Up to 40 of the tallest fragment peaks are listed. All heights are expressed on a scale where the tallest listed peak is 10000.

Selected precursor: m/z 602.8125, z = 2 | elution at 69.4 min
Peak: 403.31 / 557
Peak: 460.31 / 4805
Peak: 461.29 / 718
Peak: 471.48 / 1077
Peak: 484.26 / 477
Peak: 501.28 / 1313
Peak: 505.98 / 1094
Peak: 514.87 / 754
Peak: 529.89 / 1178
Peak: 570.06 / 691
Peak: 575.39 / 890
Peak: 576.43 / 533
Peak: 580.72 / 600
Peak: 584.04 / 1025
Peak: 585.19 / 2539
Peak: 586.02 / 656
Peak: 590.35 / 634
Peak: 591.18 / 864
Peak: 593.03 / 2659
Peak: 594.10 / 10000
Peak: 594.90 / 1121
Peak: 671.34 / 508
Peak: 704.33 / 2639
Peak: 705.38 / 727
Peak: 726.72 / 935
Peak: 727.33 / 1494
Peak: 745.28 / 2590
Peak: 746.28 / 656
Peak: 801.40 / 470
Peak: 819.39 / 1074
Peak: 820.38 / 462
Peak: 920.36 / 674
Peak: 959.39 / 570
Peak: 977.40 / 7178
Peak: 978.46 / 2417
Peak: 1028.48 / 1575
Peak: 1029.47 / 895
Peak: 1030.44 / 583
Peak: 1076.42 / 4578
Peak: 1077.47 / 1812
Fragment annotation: y4 (460.31) | y5 (575.39) | y6 (704.33) | y7 (819.39) | y8 (920.36) | y9 (977.40) | y10 (1076.42) | b5 (501.28) | b7 (745.28) | y7-18 (801.40) | y9-18 (959.39) | y10-18(2+) (529.89) | b5-17 (484.26) | b7-18 (727.33) | parent-18(2+) (594.10) | y4 13C (461.29) | y6 13C (705.38) | b7 13C (746.28) | y7 13C (820.38) | y9 13C (978.46) | y10 13C (1077.47)
Possible peptides: {"KVGTDEDALTR": "99%"}
Calculated monoisotopic mass: 1203.6095 Da
Error: +0.8 ppm
Share of listed intensity explained: 71%
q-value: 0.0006
Protein match: Annexin (KIW84_044884, A0A9D4XMD3)
Position in protein: 254-264
Precursor neutral mass: 1203.610 Da

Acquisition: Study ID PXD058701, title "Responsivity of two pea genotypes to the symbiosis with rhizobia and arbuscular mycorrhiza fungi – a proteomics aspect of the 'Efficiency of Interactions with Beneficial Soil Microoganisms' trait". Source species: Lathyrus oleraceus. Sample conditions: strain: k-3358 (low responsive); material: root; treatment: Rhizobium leguminosarum bv. viciae RCAM 1026 + arbuscular mycorrhizal fungi; time: 4 weeks growth; medium: non-sterile soil. Digestion was done with trypsin. How were the spectra acquired? On LTQ Orbitrap, using CID. Expect fragment mass errors of up to 0.5 m/z.